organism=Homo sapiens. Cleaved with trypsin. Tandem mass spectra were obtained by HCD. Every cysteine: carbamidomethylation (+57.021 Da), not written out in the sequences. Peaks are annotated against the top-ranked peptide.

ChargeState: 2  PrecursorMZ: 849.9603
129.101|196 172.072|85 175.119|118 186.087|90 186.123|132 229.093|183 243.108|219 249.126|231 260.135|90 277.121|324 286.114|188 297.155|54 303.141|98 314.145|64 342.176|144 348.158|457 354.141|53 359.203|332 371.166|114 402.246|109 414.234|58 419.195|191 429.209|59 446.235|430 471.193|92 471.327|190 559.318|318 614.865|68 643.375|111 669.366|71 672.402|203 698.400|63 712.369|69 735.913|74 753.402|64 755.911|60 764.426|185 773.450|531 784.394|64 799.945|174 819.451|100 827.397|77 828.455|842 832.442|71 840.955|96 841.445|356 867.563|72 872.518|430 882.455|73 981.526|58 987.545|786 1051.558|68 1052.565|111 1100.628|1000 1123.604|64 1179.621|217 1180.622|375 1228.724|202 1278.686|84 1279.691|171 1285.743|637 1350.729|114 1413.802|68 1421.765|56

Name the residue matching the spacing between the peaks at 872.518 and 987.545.
The difference is 115.027, which corresponds to aspartate (D), residue mass 115.027.

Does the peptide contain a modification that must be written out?
Yes, it bears carbamylation on the N-terminus.

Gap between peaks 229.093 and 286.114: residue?
For a gap of 57.021, the match is glycine (G), with residue mass 57.021.

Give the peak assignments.
172.072 b2; 175.119 y1; 186.087 internal GQ; 186.123 internal GK; 229.093 b3; 243.108 internal GGQ; 286.114 b4; 314.145 internal AGGQ; 342.176 y3-NH3; 359.203 y3; 414.234 internal GKLD; 429.209 y4-NH3; 446.235 y4; 471.193 b6; 559.318 y5; 614.865 y11 2+; 643.375 y12 2+; 672.402 y6; 698.400 y13-H2O 2+; 712.369 b8; 735.913 y14 2+; 755.911 y15-NH3 2+; 764.426 y15 2+; 773.450 y7; 799.945 y16 2+; 827.397 b9; 840.955 precursor-H2O 2+; 841.445 precursor-NH3 2+; 872.518 y8; 987.545 y9; 1100.628 y10; 1228.724 y11; 1285.743 y12; 1413.802 y13

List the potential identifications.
{"[+43.0058]-GAGGQGKLDVTILSPSR": "high"}

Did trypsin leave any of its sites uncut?
1; cleavage was missed after K7.